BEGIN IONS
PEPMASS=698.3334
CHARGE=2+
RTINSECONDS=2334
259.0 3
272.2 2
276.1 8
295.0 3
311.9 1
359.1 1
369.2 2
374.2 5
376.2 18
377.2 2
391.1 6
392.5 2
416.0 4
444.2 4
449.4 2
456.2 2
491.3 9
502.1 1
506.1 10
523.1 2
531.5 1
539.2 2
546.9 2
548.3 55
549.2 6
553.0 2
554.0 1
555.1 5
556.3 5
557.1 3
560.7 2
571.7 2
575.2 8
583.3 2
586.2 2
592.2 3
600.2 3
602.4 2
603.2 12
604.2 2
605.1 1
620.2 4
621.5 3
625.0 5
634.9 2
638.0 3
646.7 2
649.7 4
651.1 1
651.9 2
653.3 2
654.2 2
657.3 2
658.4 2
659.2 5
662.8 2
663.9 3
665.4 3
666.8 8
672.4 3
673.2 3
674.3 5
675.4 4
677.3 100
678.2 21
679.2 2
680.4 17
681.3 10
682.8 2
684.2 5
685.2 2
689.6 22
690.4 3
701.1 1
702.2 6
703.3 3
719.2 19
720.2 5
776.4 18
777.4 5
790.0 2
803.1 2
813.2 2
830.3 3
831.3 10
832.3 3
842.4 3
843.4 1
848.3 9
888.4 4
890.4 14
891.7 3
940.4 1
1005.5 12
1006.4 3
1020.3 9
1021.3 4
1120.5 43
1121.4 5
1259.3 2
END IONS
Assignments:
ion	m/z
b2-NH3	259.0
b2	276.1
b3-NH3	374.2
y1	376.2
y1 isotope	377.2
b3	391.1
y2	491.3
b4	506.1
y3	548.3
y3 isotope	549.2
a5	592.2
b5-NH3	603.2
b5-NH3 isotope	604.2
b5	620.2
y4-H2O	659.2
y4	677.3
y4 isotope	678.2
precursor-H2O++	689.6
b6-NH3	702.2
b6-NH3 isotope	703.3
b6	719.2
b6 isotope	720.2
y5	776.4
y5 isotope	777.4
b7-H2O	830.3
b7-NH3	831.3
b7-NH3 isotope	832.3
b7	848.3
b8-NH3	888.4
y6	890.4
y7	1005.5
y7 isotope	1006.4
b9	1020.3
b9 isotope	1021.3
y8	1120.5
y8 isotope	1121.4
Best match: FQDDNVEGDK(+229.16) - very strong
PTMs: a TMT 6/10/11-plex tag on K10
Elemental formula: C56[13C]4H91N14[15N]O23
Calculated mass: 1394.6517 Da
Error: +0.4 ppm
Share of listed intensity explained: 71%
Bonds covered: 8 of 9
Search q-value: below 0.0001
Protein: Nuclear pore complex protein Nup205 (NUP205, Q92621)
Protein's organism: Homo sapiens
Neutral mass: 1394.652 Da
Order taken from the database: F1-Q2

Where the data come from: Species of origin: Homo sapiens. Experimental condition: strain: SH-SY5Y; material: cell lysate; extract: streptavidin enrichment of probe-labelled proteins. Digested with trypsin. MS2 spectra: CID, acquired on Orbitrap Fusion Lumos. Fragment tolerance: 0.5 m/z.